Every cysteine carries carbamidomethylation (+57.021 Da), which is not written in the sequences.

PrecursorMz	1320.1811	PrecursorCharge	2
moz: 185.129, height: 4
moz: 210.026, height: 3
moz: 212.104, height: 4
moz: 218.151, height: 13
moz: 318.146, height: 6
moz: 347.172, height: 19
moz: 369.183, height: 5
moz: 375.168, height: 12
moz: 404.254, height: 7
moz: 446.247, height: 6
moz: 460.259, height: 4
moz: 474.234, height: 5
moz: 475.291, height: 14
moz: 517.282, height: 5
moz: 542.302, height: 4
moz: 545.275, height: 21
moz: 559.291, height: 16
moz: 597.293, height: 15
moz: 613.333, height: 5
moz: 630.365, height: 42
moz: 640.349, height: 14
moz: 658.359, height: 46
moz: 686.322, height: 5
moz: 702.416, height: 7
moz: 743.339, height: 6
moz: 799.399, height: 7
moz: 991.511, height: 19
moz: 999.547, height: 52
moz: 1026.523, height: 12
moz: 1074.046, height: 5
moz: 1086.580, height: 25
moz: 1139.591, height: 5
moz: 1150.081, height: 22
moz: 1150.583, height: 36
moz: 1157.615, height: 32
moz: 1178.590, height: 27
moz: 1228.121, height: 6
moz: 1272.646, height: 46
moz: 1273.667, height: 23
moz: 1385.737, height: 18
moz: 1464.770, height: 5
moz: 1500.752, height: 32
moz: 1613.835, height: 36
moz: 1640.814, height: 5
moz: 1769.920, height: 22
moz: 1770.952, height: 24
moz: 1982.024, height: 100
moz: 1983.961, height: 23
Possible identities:
  IAVGPGYPDGVIDIDASPAENIASVAK, secure
Chemical formula: C117H187N29O40 | Monoisotopic mass: 2638.3490 Da | Bond coverage: 16 of 26 | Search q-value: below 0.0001 | Precursor neutral mass: 2638.348 Da
Annotation:
218.151: y2
404.254: y4
475.291: y5
702.416: y7
999.547: y10
1086.580: y11
1157.615: y12
1272.646: y13
1385.737: y14
1500.752: y15
1613.835: y16
1769.920: y18
1982.024: y20
991.511: y20++
1150.081: y23++
1178.590: y24++
1228.121: y25++
185.129: b2
658.359: b7
1026.523: b11
1139.591: b12
1640.814: b17
640.349: b7-H2O
630.365: a7
212.104: int. GPG
318.146: int. PGY
375.168: int. GPGY
597.293: int. PDGVID
1150.583: y23++ isotope

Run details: Proteolysis was carried out with trypsin. Instrument used: Q Exactive.